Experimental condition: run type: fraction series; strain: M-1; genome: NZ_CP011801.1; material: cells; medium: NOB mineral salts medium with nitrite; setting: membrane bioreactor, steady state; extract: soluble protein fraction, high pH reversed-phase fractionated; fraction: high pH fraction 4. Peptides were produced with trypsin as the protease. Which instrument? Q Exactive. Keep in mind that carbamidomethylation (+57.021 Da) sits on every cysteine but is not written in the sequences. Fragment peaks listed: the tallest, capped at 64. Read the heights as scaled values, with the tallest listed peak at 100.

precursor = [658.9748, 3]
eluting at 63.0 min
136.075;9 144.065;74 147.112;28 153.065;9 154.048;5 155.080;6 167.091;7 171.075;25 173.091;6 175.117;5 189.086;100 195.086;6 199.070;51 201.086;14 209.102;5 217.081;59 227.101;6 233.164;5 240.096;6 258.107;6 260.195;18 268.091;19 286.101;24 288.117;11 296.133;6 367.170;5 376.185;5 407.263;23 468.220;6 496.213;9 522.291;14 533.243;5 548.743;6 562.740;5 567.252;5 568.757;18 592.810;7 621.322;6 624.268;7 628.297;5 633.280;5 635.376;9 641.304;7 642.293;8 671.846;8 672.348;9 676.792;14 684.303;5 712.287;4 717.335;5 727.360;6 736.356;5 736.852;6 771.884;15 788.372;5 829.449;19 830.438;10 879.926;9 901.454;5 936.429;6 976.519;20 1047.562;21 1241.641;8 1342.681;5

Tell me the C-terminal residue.
Lysine [K].

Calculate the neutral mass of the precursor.
1973.903 Da = 3 × (m/z − 1.00728).

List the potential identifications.
  DTSEAETGHAFGHLDFLK [99%]

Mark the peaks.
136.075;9 [unassigned] 144.065;74 [unassigned] 147.112;28 [y(1)] 153.065;9 [unassigned] 154.048;5 [unassigned] 155.080;6 [unassigned] 167.091;7 [GH-CO internal] 171.075;25 [unassigned] 173.091;6 [EA-CO internal] 175.117;5 [unassigned] 189.086;100 [a(2)] 195.086;6 [GH internal] 199.070;51 [b(2)-H2O] 201.086;14 [EA internal] 209.102;5 [HA internal] 217.081;59 [b(2)] 227.101;6 [unassigned] 233.164;5 [unassigned] 240.096;6 [unassigned] 258.107;6 [unassigned] 260.195;18 [y(2)] 268.091;19 [unassigned] 286.101;24 [b(3)-H2O] 288.117;11 [SEA internal] 296.133;6 [TGH internal] 367.170;5 [TGHA internal] 376.185;5 [LDF internal] 407.263;23 [y(3)] 468.220;6 [unassigned] 496.213;9 [unassigned] 522.291;14 [y(4)] 533.243;5 [unassigned] 548.743;6 [unassigned] 562.740;5 [unassigned] 567.252;5 [unassigned] 568.757;18 [unassigned] 592.810;7 [y(10)(2+)] 621.322;6 [y(11)(2+)] 624.268;7 [unassigned] 628.297;5 [unassigned] 633.280;5 [unassigned] 635.376;9 [y(5)] 641.304;7 [unassigned] 642.293;8 [unassigned] 671.846;8 [y(12)(2+)] 672.348;9 [y(12)(2+) isotope] 676.792;14 [unassigned] 684.303;5 [unassigned] 712.287;4 [unassigned] 717.335;5 [unassigned] 727.360;6 [y(13)-H2O(2+)] 736.356;5 [unassigned] 736.852;6 [unassigned] 771.884;15 [y(14)(2+)] 788.372;5 [unassigned] 829.449;19 [y(7)] 830.438;10 [unassigned] 879.926;9 [y(16)(2+)] 901.454;5 [unassigned] 936.429;6 [unassigned] 976.519;20 [y(8)] 1047.562;21 [y(9)] 1241.641;8 [y(11)] 1342.681;5 [y(12)]

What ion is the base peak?
m/z 189.086 is identified as a(2), representing the first 2 residues (DT), charge 1+, minus CO.

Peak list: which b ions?
b2.

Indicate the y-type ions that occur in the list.
y1, y2, y3, y4, y5, y7, y8, y9, y10, y11, y12, y14 and y16.